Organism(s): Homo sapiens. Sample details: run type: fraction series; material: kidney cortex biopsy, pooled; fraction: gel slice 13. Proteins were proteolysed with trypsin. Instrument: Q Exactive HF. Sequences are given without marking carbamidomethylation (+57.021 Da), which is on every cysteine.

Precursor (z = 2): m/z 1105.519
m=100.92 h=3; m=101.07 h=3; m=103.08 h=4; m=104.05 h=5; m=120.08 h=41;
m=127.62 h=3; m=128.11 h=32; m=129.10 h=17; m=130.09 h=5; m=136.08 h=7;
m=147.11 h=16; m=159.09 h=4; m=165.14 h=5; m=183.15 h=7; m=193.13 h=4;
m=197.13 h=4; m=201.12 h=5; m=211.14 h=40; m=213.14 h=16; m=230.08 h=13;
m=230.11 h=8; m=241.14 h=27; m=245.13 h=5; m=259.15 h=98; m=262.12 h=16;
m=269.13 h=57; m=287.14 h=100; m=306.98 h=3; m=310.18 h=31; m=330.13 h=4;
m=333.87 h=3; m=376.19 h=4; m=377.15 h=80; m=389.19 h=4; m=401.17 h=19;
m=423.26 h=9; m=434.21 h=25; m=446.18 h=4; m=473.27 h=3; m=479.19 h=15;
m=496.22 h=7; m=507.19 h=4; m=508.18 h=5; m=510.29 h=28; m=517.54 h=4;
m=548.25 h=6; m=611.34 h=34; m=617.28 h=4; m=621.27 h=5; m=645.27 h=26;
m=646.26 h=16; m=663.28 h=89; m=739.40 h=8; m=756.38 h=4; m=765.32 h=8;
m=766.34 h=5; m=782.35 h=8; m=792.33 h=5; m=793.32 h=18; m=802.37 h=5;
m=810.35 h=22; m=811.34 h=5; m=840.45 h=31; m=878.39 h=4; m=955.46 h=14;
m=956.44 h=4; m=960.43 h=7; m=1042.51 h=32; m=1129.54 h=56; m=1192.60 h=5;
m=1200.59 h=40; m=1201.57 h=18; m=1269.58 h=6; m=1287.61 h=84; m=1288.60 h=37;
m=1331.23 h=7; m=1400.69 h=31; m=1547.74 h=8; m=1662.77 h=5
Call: [Acetyl]-LMFNDFLSASSDTQTSLYK 0.55
Explained peaks: Q immonium = 101.07; M immonium = 104.05; F immonium = 120.08; a1 = 128.11; y1-H2O = 129.10; y1-NH3 = 130.09; Y immonium = 136.08; y1 = 147.11; int(LS) = 201.12; int(ND) = 230.08; int(TQ) = 230.11; a2 = 259.15; int(FN) = 262.12; b2-H2O = 269.13; b2 = 287.14; y2 = 310.18; int(DFL) = 376.19; int(FND) = 377.15; y3 = 423.26; b3 = 434.21; int(MFND) = 508.18; y4 = 510.29; b4 = 548.25; y5 = 611.34; b5-H2O = 645.27; b5-NH3 = 646.26; b5 = 663.28; y6 = 739.40; a6 = 782.35; b6-H2O = 792.33; b6-NH3 = 793.32; b6 = 810.35; y7 = 840.45; y8 = 955.46; y9 = 1042.51; y10 = 1129.54; y11 = 1200.59; y12-H2O = 1269.58; y12 = 1287.61; y13 = 1400.69; y14 = 1547.74; y15 = 1662.77